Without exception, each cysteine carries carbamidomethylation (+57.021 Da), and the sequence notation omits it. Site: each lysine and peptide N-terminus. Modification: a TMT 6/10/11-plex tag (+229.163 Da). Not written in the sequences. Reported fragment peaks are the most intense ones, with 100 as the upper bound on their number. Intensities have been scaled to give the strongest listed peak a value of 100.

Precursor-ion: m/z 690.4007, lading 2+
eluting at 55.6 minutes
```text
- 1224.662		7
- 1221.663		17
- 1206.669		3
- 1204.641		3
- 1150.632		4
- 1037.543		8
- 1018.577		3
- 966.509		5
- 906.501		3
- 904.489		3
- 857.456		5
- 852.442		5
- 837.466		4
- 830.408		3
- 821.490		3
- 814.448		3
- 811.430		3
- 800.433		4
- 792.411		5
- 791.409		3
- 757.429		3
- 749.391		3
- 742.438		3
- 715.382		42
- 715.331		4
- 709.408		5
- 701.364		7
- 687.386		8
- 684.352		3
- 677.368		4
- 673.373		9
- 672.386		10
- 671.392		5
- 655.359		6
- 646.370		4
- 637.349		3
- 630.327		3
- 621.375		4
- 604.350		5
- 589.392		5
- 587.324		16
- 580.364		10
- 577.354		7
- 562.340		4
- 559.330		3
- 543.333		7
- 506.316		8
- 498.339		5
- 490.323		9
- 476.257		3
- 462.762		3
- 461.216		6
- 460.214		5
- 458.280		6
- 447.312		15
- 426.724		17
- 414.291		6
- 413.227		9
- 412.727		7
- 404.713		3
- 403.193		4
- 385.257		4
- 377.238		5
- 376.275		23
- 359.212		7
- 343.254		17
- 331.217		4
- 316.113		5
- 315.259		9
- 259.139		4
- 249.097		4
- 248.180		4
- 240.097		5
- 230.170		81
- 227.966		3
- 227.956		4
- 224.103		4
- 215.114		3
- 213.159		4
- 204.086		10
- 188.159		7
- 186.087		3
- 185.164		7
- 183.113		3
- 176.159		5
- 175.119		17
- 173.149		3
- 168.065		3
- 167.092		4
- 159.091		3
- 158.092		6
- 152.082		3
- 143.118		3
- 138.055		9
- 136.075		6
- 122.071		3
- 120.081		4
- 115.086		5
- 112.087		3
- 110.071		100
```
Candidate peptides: {"LAEQEGFK": 0.99}
Error: +0.5 ppm | Matched intensity: 26% | Cleavages seen: 7 of 7 | Protein match: GH08677p (nmd, Q9VL02) | Residues: 62-69 | Neutral mass: 1378.787 Da | Residues the ladder does not order: none
Interpreted peaks:
120.08  F immonium
230.17  intact tag
315.26  a1
343.25  b1
376.28  y1
414.29  b2
506.32  y2-NH3
543.33  b3
580.36  y3
671.39  b4
709.41  y4
800.43  b5
837.47  y5
857.46  b6
966.51  y6
1037.54  y7

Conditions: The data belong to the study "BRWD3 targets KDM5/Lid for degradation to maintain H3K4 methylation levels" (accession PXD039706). The sample material stems from Drosophila melanogaster. Conditions of this sample: material: embryos; time: 18-24 h after egg laying; extract: anti-HA immunoprecipitation; mixed conditions: BRWD3-HA IP and Oregon-R control IP, 3 replicates each. Enzyme: trypsin. Tandem mass spectra were obtained on Orbitrap Fusion by means of HCD fragmentation.